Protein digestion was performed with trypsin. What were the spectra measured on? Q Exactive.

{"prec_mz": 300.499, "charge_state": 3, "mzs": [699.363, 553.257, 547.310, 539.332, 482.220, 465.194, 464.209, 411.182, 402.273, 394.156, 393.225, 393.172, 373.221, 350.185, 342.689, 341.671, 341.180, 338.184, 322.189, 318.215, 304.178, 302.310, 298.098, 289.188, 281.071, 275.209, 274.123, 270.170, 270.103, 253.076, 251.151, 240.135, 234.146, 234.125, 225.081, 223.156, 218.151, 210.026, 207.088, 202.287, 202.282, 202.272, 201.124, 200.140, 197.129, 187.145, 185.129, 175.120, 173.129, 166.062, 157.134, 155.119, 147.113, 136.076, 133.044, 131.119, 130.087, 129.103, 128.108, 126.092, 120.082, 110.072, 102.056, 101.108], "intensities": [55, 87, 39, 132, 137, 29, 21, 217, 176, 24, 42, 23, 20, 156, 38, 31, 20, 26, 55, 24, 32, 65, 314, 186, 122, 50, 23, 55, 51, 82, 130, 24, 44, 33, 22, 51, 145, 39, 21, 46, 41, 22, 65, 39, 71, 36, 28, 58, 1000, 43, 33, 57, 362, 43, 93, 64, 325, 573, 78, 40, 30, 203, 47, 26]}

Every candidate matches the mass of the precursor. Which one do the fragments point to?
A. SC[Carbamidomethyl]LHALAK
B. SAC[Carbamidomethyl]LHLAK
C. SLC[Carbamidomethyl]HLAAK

The answer is C, SLC[Carbamidomethyl]HLAAK.

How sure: firm
Ions assigned: [(101.108, "immonium K"), (110.072, "immonium H"), (129.103, "y1-H2O"), (130.087, "y1-NH3"), (133.044, "immonium C(cam)"), (147.113, "y1"), (157.134, "internal LA-CO"), (173.129, "a2"), (185.129, "internal LA"), (200.140, "y2-H2O"), (201.124, "b2"), (218.151, "y2"), (223.156, "internal HL-CO"), (251.151, "internal HL"), (270.103, "internal C[Carbamidomethyl]H-CO"), (270.170, "y5(2+)"), (274.123, "internal LC[Carbamidomethyl]"), (289.188, "y3"), (298.098, "internal C[Carbamidomethyl]H"), (322.189, "internal HLA"), (341.671, "b6(2+)"), (350.185, "y6(2+)"), (393.225, "internal HLAA"), (402.273, "y4"), (411.182, "internal LC[Carbamidomethyl]H"), (482.220, "internal C[Carbamidomethyl]HLA"), (539.332, "y5"), (699.363, "y6")]